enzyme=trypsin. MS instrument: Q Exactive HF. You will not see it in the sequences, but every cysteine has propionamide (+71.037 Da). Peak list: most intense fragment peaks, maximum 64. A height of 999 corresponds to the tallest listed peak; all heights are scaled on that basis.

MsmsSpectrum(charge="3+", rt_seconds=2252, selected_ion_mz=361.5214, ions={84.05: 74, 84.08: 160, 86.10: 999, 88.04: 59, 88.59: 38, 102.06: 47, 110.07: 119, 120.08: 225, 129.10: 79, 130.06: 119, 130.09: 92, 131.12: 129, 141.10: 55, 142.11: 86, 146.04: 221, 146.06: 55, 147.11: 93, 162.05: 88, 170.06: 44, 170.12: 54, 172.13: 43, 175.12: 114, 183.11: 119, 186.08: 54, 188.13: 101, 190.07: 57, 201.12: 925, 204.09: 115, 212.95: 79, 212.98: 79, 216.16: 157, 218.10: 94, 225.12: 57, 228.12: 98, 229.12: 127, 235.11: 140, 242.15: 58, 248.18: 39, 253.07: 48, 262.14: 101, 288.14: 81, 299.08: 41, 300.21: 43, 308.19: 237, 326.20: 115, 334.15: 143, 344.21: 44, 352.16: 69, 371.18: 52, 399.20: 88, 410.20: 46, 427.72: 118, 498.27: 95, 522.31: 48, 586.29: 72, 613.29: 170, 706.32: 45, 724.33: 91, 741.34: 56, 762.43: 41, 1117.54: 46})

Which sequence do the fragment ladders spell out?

The precursor's neutral mass is 1081.542 Da, given m/z 361.5214 and charge 3+.

From a start of water plus a proton (19.018), the y ions read from the C-terminal end:
y1 147.11: +128.09 = K
y2 262.14: +115.03 = D
y3 399.20: +137.06 = H
y4 498.27: +99.07 = V
y5 613.29: +115.02 = D
y6 741.34: +128.05 = Q
Last y -> MH+ (whole peptide): 341.21 = residues left unassigned

What the steps support is [gap 341.21]QDVHDK; they leave the rest open.

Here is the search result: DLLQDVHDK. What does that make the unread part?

341.21: DLL, 341.195 by calculation
Its calculated mass is 1081.540 Da, and the precursor gives 1081.542.

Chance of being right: 0.99
Fragment ions: 84.05 = imm. Q-17; 84.08 = imm. K-17; 86.10 = imm. L/I; 88.04 = a1; 110.07 = imm. H; 129.10 = y1-18; 130.09 = y1-17; 147.11 = y1; 201.12 = a2; 229.12 = b2; 242.15 = internal-LQ; 262.14 = y2; 352.16 = internal-DVH; 371.18 = y6^2; 399.20 = y3; 427.72 = y7^2; 498.27 = y4; 613.29 = y5; 724.33 = y6-17; 741.34 = y6